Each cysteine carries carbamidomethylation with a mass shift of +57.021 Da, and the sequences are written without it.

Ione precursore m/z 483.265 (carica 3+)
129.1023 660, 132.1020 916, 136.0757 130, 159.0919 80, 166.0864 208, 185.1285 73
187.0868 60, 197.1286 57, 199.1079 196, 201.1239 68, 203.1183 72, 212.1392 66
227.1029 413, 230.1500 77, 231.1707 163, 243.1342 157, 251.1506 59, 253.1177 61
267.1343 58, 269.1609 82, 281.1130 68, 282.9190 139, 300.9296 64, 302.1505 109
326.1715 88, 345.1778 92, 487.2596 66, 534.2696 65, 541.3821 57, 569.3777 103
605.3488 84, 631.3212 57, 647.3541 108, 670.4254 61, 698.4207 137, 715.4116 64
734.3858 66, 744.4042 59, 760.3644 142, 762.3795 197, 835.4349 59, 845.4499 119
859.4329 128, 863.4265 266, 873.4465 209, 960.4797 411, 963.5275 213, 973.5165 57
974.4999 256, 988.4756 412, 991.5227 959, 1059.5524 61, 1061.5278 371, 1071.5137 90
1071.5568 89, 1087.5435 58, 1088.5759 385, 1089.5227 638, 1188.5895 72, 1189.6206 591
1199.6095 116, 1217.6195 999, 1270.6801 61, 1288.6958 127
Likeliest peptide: KTDLTRFEPEVL
Chance of being right: 99%
Modifications: none
Explained intensity: 44%
Cleavages seen: 7 of 11
Source protein: Mitochondrial import receptor subunit tomm-70 (tomm-70, Q02335)
Residues: 207-218
Neutral mass: 1446.773 Da
Order taken from the database: K1-T2, L4-R6, F7-E8
What each peak is:
y1 132.1020
y2 231.1707
b2 230.1500
b3 345.1778
b6 715.4116
b8 991.5227
b9 1088.5759
b10 1217.6195
b2-H2O 212.1392
b7-NH3 845.4499
b8-H2O 973.5165
b8-NH3 974.4999
b8-H2O^2+ 487.2596
b9-NH3 1071.5568
b10-H2O 1199.6095
a8 963.5275
a10 1189.6206
PEV internal 326.1715
TRFE internal 534.2696

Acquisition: Species of origin: Caenorhabditis elegans. Meiotic nuclei isolated from young adults; anti-HA immunoprecipitation of SYP-4::HA, SDS-PAGE, in-gel trypsin or chymotrypsin digestion; nanoLC C18 (HSS T3) coupled to Orbitrap Fusion Lumos, positive mode, data-dependent MS/MS; Mascot search with phospho (STY). Peptides were produced with chymotrypsin as the protease.